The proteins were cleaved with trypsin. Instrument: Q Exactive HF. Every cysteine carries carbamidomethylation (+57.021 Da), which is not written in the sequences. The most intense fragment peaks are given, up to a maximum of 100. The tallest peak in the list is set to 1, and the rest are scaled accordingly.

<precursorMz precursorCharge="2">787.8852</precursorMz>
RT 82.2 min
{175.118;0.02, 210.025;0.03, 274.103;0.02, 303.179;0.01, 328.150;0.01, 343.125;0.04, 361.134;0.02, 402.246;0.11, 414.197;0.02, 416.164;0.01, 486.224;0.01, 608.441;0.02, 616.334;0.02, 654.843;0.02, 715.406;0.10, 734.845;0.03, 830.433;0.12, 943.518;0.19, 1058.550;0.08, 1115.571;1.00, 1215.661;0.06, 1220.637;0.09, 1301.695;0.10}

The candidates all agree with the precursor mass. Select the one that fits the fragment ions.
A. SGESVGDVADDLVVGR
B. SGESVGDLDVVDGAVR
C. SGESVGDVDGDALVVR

Option B: SGESVGDLDVVDGAVR. Number of matched b and y ions: 7 for A, 10 for B and 7 for C.

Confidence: very strong
Peak labels:
1115.571,y11
943.518,y9
830.433,y8
402.246,y4
715.406,y7
1058.550,y10
343.125,b4-H2O
616.334,y6
274.103,b3
175.118,y1
361.134,b4